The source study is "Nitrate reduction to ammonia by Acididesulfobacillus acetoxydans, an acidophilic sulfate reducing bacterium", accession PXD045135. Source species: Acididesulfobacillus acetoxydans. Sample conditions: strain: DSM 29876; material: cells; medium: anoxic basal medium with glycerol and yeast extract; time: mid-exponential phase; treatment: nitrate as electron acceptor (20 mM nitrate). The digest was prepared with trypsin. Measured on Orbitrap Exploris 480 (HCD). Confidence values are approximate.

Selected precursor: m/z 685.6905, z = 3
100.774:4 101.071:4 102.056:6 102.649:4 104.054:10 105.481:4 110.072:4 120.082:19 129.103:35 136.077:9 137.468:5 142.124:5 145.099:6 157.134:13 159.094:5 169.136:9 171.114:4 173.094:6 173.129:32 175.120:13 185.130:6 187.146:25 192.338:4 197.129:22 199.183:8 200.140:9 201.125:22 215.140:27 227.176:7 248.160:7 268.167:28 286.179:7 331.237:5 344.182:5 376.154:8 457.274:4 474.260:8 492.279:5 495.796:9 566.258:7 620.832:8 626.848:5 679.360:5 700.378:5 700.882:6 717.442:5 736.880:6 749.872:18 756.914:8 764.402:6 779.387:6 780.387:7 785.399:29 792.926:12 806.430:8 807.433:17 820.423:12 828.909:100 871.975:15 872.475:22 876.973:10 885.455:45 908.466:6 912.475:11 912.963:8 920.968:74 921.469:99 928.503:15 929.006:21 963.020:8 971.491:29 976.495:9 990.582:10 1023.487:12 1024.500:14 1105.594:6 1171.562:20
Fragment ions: y1 = 175.120, y8++ = 492.279, y10++ = 620.832, y12++ = 749.872, y13++ = 785.399, y14++ = 828.909, y15++ = 885.455, y16++ = 920.968, y17++ = 971.491, b2 = 215.140, b3 = 286.179, b2-H2O = 197.129, b3-H2O = 268.167, a2 = 187.146, int(TA-CO) = 145.099, int(AL-CO) = 157.134, int(TA) = 173.094, int(LS-CO) = 173.129, int(AL) = 185.130, int(LS) = 201.125, immonium Q = 101.071, immonium E = 102.056, immonium F = 120.082, y16++ 13C = 921.469
First choice: LTALSAEEQEALSSFFRR
P(correct): 99%
Modifications: none
Monoisotopic mass: 2054.0433 Da
Mass error: +3.1 ppm
From protein: Spo11/DNA topoisomerase VI subunit A (DEACI_0472, A0A8S0WY96)
Protein's organism: Acididesulfobacillus acetoxydans
Order not shown by the fragments: Q9-E10, A11-R17